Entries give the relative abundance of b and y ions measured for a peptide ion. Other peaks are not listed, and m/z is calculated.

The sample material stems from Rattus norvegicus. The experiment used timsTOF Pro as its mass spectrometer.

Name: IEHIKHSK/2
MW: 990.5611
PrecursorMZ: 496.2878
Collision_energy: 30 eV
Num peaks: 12
234.145 78 y2
243.134 32 b2
371.204 29 y3
380.193 46 b3
493.277 21 b4
499.299 80 y4
612.383 23 y5
621.372 24 b5
749.442 100 y6
758.431 47 b6
845.463 28 b7
878.484 63 y7

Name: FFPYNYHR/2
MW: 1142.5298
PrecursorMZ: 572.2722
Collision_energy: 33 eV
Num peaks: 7
312.178 75 y2
475.241 80 y3
589.284 30 y4
669.303 14 b5
752.347 100 y5
832.366 54 b6
849.400 91 y6

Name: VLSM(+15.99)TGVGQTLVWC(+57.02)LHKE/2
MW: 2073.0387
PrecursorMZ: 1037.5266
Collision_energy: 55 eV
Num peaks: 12
413.214 47 y3
447.227 55 b4
526.298 45 y4
548.275 19 b5
605.296 38 b6
686.329 100 y5
872.408 85 y6
971.477 34 y7
990.492 12 b10
1185.609 26 y9
1370.688 59 y11
1526.778 11 y13

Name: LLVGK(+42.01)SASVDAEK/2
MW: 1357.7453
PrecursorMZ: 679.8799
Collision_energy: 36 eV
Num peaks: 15
227.175 41 b2
326.244 40 b3
347.193 29 y3
462.219 32 y4
553.371 32 b5
561.288 18 y5
640.403 22 b6
648.320 24 y6
719.357 48 y7
806.389 100 y8
897.540 20 b9
976.495 18 y9
1033.516 27 y10
1132.584 19 y11
1245.668 24 y12

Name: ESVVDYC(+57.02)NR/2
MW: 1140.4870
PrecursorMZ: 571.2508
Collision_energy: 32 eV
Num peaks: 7
316.150 3 b3
449.193 13 y3
612.256 39 y4
727.283 100 y5
826.351 40 y6
925.420 9 y7
1012.452 10 y8

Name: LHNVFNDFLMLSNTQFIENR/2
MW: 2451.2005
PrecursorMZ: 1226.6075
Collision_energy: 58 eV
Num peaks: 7
418.204 89 y3
531.289 77 y4
611.330 74 b5
725.373 85 b6
840.400 100 b7
1108.538 40 y9
1352.663 62 y11

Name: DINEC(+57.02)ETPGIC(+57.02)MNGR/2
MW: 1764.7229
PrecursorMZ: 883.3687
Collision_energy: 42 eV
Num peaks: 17
232.140 20 y2
343.161 57 b3
346.183 51 y3
472.204 58 b4
477.224 39 y4
632.234 36 b5
637.254 92 y5
750.339 13 y6
761.277 38 b6
807.360 100 y7
862.325 47 b7
904.413 69 y8
1005.460 39 y9
1016.399 35 b9
1129.483 8 b10
1134.503 18 y10
1294.534 29 y11

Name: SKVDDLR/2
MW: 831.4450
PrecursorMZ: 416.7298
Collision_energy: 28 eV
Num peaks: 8
288.203 18 y2
315.203 27 b3
403.230 15 y3
430.230 16 b4
518.257 29 y4
617.325 100 y5
658.341 31 b6
745.420 17 y6

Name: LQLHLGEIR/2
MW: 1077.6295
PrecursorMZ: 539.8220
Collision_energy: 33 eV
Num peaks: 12
242.150 27 b2
288.203 31 y2
355.234 22 b3
474.267 38 y4
492.293 20 b4
587.351 100 y5
662.398 24 b6
724.410 58 y6
791.441 15 b7
837.494 28 y7
904.525 11 b8
965.553 52 y8

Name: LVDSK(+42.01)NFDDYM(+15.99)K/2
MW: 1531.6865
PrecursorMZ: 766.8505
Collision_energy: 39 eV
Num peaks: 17
213.160 68 b2
294.148 78 y2
328.187 43 b3
415.219 53 b4
457.212 52 y3
572.238 79 y4
585.324 100 b5
687.265 34 y5
699.367 24 b6
834.334 29 y6
846.436 26 b7
948.377 60 y7
961.463 27 b8
1076.490 11 b9
1118.482 34 y8
1205.514 31 y9
1320.541 41 y10